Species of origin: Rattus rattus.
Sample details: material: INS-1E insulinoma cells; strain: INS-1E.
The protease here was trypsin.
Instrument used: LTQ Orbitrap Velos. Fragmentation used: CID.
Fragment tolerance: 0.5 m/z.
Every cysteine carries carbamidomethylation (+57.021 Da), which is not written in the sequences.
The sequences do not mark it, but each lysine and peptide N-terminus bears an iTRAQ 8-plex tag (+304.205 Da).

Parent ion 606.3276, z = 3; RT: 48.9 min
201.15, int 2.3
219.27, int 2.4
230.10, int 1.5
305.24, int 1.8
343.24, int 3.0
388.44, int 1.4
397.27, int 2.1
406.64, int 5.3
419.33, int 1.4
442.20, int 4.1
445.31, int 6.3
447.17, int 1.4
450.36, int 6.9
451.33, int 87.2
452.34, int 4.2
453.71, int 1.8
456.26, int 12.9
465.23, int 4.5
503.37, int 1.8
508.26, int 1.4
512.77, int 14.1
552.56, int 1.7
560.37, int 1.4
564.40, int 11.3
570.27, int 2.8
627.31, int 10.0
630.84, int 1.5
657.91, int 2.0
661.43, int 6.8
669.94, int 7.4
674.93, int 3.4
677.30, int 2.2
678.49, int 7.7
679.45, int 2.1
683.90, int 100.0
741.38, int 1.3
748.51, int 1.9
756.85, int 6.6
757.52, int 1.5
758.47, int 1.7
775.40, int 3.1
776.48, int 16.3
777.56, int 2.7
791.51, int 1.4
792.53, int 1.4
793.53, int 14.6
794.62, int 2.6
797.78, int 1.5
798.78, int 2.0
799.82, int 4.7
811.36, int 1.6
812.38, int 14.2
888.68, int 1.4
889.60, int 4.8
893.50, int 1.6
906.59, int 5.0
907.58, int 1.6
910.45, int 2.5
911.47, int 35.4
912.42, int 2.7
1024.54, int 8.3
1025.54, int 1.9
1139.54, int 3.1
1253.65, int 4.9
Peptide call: CW(diox)EVIDNIK
Confidence: very likely, 90%
Modifications: dioxidation on W2 | Formula: C66[13C]14H129N19[15N]2O24S | Precursor error: -2.2 ppm | Share of listed intensity explained: 81% | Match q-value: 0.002 | Source protein: Fibronectin type III and SPRY domain containing 1-like (Fsd1l, A0A0G2JZ60) | Protein positions: 218-226 | Neutral mass: 1815.961 Da | Residues whose order the peaks leave open: W2-E3
What each peak is: {"y4++": 397.27, "y1": 451.33, "y1 13C": 452.34, "b4++": 456.26, "b1": 465.23, "b5++": 512.77, "y2": 564.40, "b6++": 570.27, "b7++": 627.31, "y3-NH3": 661.43, "b8-H2O++": 674.93, "y3": 678.49, "y3 13C": 679.45, "b8++": 683.90, "y4-NH3": 776.48, "y4-NH3 13C": 777.56, "y4": 793.53, "y4 13C": 794.62, "b3": 812.38, "y5-NH3": 889.60, "y5": 906.59, "y5 13C": 907.58, "b4": 911.47, "b4 13C": 912.42, "b5": 1024.54, "b5 13C": 1025.54, "b6": 1139.54, "b7": 1253.65}